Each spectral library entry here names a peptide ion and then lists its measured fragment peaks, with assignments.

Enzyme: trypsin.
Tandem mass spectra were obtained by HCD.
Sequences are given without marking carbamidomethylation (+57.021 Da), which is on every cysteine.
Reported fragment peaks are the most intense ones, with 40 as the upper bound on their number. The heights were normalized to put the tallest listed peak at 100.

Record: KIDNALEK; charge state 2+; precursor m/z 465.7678
140.070 9
147.113 34 y1
155.081 7
175.119 7
184.108 21
185.092 8
194.092 6
197.164 17
201.123 6
207.112 6
212.103 20
235.143 8
240.135 7
244.166 22
258.145 22 y2-H2O
276.155 8 y2
301.114 9 int(DNA)
301.187 26
362.027 6
389.240 7 y3
412.221 17
414.199 6 int(IDNA)
429.243 8
433.699 12
447.248 9
456.250 56
500.286 24
542.296 7 b5
570.285 5
574.321 6 y5
587.314 100
638.349 6 b6-NH3
655.371 6 b6
667.335 7
668.330 8
689.342 48 y6
700.405 47
701.399 21
801.446 7
802.428 35 y7
Probability correct: 0.99

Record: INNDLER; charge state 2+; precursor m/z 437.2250
141.102 4
155.117 4
173.128 62
175.119 28 y1
183.113 18
185.164 8
200.139 7 a2
201.123 23
211.107 11 b2-NH3
213.159 4
228.134 12 b2
229.093 4 int(NN)
230.077 2 int(ND)
244.165 2
269.124 4
287.134 4 y2-NH3
291.165 2
304.161 14 y2
343.162 2 int(NDL)
344.119 7 int(NND)
348.186 9
363.656 5
417.245 36 y3
423.149 4
445.205 5
462.229 20
532.271 14 y4
561.298 16
583.211 5
599.324 5
612.259 5
629.284 10 y5-NH3
645.285 4
646.314 62 y5
674.382 50
674.493 2
726.303 20
743.330 43 y6-NH3
760.356 100 y6
771.323 7
Probability correct: 0.99

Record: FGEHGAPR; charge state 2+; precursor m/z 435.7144
147.112 7
158.964 3
175.119 12 y1
177.102 7 a2
195.088 3 int(HG)
205.096 15 b2
221.102 7
249.098 8 int(EH-H2O)
255.144 14 y2-NH3
262.140 7
266.124 3 int(HGA)
267.109 4 int(EH)
269.148 90 y5^2
272.171 9 y2
289.161 11
306.119 6 int(GEH-H2O)
324.129 7 int(GEH)
324.663 13 y6-H2O^2
328.694 4
333.669 9 y6^2
343.209 9 y3
344.663 10
353.175 3 y7-H2O^2
362.179 36 y7^2
366.178 3
400.176 3
400.229 100 y4
426.710 4 precursor-H2O^2
443.201 12 a4
471.199 7 b4
481.203 3
528.220 3 b5
537.289 37 y5
599.256 3 b6
627.309 7
666.324 12 y6
667.337 6
723.352 25 y7
849.404 13
850.432 11
Probability correct: 0.99

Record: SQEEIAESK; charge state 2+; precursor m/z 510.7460
147.112 12 y1
164.034 5
181.060 32
198.087 5 b2-H2O
199.071 24 b2-NH3
201.086 6 int(AE)
213.086 4
216.097 74 b2
216.132 4 y2-H2O
234.144 64 y2
241.081 11 int(EE-H2O)
259.092 13 int(EE)
294.147 4
314.171 6 int(EIA)
328.112 4 b3-NH3
345.140 9 b3
345.177 27 y3-H2O
354.166 11 int(EEI-H2O)
363.186 23 y3
372.174 7 int(EEI)
410.122 4
425.203 12
434.224 71 y4
443.214 6 int(EEIA)
458.223 6 y8-H2O^2
474.182 6 b4
478.712 11
479.215 27
483.209 6
534.230 3
547.308 33 y5
658.340 12 y6-H2O
676.351 32 y6
738.332 4
787.388 16 y7-H2O
803.379 4
805.391 100 y7
805.530 5
916.420 23 y8-NH3
935.444 5
Probability correct: 0.99

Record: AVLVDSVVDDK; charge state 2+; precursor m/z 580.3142
143.118 79 a2
147.112 4 y1
171.098 2
171.113 69 b2
185.165 44 int(VL-CO)
187.107 2 int(SV)
203.066 2 int(DS)
213.159 16 int(VL)
215.101 2 int(VD)
239.175 9
244.129 2 y2-H2O
262.139 31 y2
284.124 18 int(VDS-H2O)
284.196 42 b3
302.134 15 int(VDS)
328.187 9 int(LVD)
330.129 2 int(VDD)
359.154 3 y3-H2O
377.166 31 y3
383.193 7
397.208 7
401.203 10 int(VDSV)
415.219 3 int(LVDS)
468.276 2
476.234 37 y4
486.294 2
496.277 7
514.288 7
516.231 3
575.303 9 y5
613.254 2
662.334 32 y6
760.343 3
777.362 100 y7
843.404 2
858.432 3
876.429 65 y8
884.172 2
989.515 57 y9
1148.301 2
Probability correct: 0.99

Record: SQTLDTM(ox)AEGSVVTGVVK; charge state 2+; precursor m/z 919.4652
185.092 14
187.144 14
212.102 33
216.097 100 b2
230.113 16
246.181 33 y2
299.136 80 b3-H2O
308.161 17
317.145 73 b3
325.185 16
395.192 39
402.272 29 y4
412.220 38 b4-H2O
413.207 17 b4-NH3
503.316 69 y5
578.235 14
602.387 43 y6
701.455 14 y7
845.507 92 y9
902.409 16
966.419 36
974.552 56 y10
1017.448 16
1045.589 93 y11
1081.438 17
1128.628 15 y12-CH4SO
1180.507 36
1181.502 38
1192.621 42 y12
1229.672 15 y13-CH4SO
1244.500 32
1293.658 30 y13
1344.680 42
1407.573 16
1408.720 65
1409.695 36
1430.619 16
1496.626 13
1521.763 14
1543.668 15
Probability correct: 0.99